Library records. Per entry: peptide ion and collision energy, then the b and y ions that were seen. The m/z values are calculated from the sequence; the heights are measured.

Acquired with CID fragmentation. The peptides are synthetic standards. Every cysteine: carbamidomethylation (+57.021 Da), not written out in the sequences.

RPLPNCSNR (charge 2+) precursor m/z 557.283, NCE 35
BEGIN PEAKS
957.457 999 y8
747.320 388 y6
939.447 340 b8
367.245 274 b3
536.225 179 y4
860.404 117 y7
175.119 109 y1
479.232 102 y8^2+
254.161 102 b2
374.164 95 y6^2+
825.404 84 b7
430.706 53 y7^2+
738.372 45 b6
578.341 41 b5
464.298 39 b4
650.267 29 y5
289.162 25 y2
289.674 25 b5^2+
376.194 15 y3
413.205 13 b7^2+
325.637 7 y5^2+
END PEAKS

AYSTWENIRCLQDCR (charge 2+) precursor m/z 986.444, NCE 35
BEGIN PEAKS
1637.738 999 b13
335.150 496 y2
851.350 101 y6
617.793 80 y9^2+
1121.537 64 b9
1522.711 48 b12
691.319 40 y5
1394.652 34 b11
852.352 34 b7
965.436 33 b8
869.393 32 y13^2+
578.235 24 y4
1797.768 24 b14
609.267 21 b5
450.177 20 y3
950.925 20 y14^2+
825.877 20 y12^2+
1281.568 19 b10
775.354 18 y11^2+
561.272 14 b9^2+
1234.578 9 y9
682.314 8 y10^2+
1120.535 7 y8
899.388 6 b14^2+
738.309 6 b6
819.372 5 b13^2+
1007.451 5 y7
1549.700 3 y11
423.187 3 b4
504.229 3 y7^2+
322.140 3 b3
641.288 3 b10^2+
1363.620 3 y10
1737.780 2 y13
END PEAKS

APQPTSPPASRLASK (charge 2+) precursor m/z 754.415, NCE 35
BEGIN PEAKS
661.399 999 y6
1211.674 793 y12
926.542 693 y9
606.341 667 y12^2+
718.896 333 y14^2+
732.436 196 y7
681.362 147 b14^2+
670.370 146 y13^2+
1013.574 144 y10
582.288 134 b6
829.489 108 y8
637.846 95 b13^2+
1274.685 85 b13
1361.717 81 b14
1114.621 80 y11
463.775 68 y9^2+
495.256 65 b5
574.367 61 y5
679.341 60 b7
507.291 59 y10^2+
1339.733 50 y13
297.156 44 b3
847.431 33 b9
602.328 28 b12^2+
234.145 27 y2
394.208 22 b4
1203.648 22 b12
934.463 21 b10
557.814 19 y11^2+
415.248 17 y8^2+
1090.564 16 b11
418.266 15 y4
776.394 13 b8
305.182 13 y3
END PEAKS

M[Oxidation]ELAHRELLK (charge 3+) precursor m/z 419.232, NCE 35
BEGIN PEAKS
398.245 999 y6^2+
490.306 137 y8^2+
377.687 83 b6^2+
555.292 67 b9^2+
554.827 65 y9^2+
433.764 64 y7^2+
498.750 29 b8^2+
390.169 24 b3
147.113 16 y1
277.085 16 b2
373.281 15 y3
329.716 12 y5^2+
442.208 10 b7^2+
260.197 9 y2
502.324 5 y4
461.206 2 b4
598.265 2 b5
299.636 1 b5^2+
187.144 1 y3^2+
251.665 1 y4^2+
658.425 1 y5
996.493 1 b8
754.366 1 b6
795.484 1 y6
866.521 1 y7
883.409 1 b7
END PEAKS

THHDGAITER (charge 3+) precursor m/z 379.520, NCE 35
BEGIN PEAKS
405.209 999 y3
518.252 420 y9^2+
518.293 420 y4
366.675 420 b7^2+
259.650 289 y4^2+
304.162 278 y2
175.119 232 y1
310.133 230 b6^2+
619.258 201 b6
274.614 189 b5^2+
491.200 110 b4
246.104 109 b4^2+
417.199 92 b8^2+
203.108 84 y3^2+
239.114 64 b2
295.169 55 y5^2+
589.330 46 y5
548.221 32 b5
761.379 27 y7
646.352 27 y6
732.342 21 b7
120.061 5 b2^2+
188.590 3 b3^2+
END PEAKS